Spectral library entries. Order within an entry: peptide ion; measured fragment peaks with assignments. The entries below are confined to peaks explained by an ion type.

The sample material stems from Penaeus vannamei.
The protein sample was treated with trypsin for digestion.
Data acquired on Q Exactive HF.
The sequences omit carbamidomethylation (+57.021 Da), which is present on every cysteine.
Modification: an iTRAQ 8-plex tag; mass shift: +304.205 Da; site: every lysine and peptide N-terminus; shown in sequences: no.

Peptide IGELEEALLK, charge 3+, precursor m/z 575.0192
102.055 29 E immonium
157.134 5 internal-AL-CO
173.092 3 internal-EA-CO
185.128 2 internal-AL
187.071 3 internal-GE
201.087 4 internal-EA
241.082 6 internal-EE-H2O
243.134 9 internal-EL
259.092 14 internal-EE
282.702 6 y2 2+
300.155 2 internal-GEL
305.210 10 intact tag
312.118 2 internal-EEA-H2O
330.129 2 internal-EEA
372.176 5 internal-ELE
390.298 3 a1
418.294 29 b1
429.195 3 internal-GELE
451.316 100 y1
475.316 8 b2
564.400 68 y2
604.359 49 b3
677.485 17 y3
689.445 3 a4
717.442 32 b4
828.476 2 b5-H2O
846.484 38 b5
877.565 3 y5
947.534 2 a6
957.516 2 b6-H2O
975.527 38 b6
1018.566 3 a7
1028.551 2 b7-H2O
1046.564 44 b7
1159.646 7 b8
Reliability: 99%

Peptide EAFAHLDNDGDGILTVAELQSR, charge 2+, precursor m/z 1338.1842
110.072 15 H immonium
175.119 27 y1
262.151 13 y2
390.209 14 y3
406.258 7 a1
434.253 100 b1
477.296 11 a2
503.294 40 y4
505.291 73 b2
624.364 30 a3
632.339 14 y5
651.356 6 y12 2+
652.359 83 b3
695.404 10 a4
703.374 38 y6
723.397 86 b4
773.854 7 b12 2+
802.443 15 y7
830.403 7 b13 2+
832.460 26 a5
860.455 61 b5
903.490 25 y8
928.455 7 b15-H2O 2+
945.546 6 a6
973.540 21 b6
976.989 6 y18 2+
1016.576 18 y9
1088.566 39 b7
1186.680 96 y11
1202.610 10 b8
1317.637 33 b9
1329.179 15 prec-H2O 2+
1329.675 32 prec-NH3 2+
1358.727 66 y13
1473.749 9 y14
1489.685 26 b11
1570.774 5 y15-NH3
1587.799 30 y15
1702.822 20 y16
1815.909 16 y17
1952.980 15 y18
2024.008 9 y19
Reliability: 99%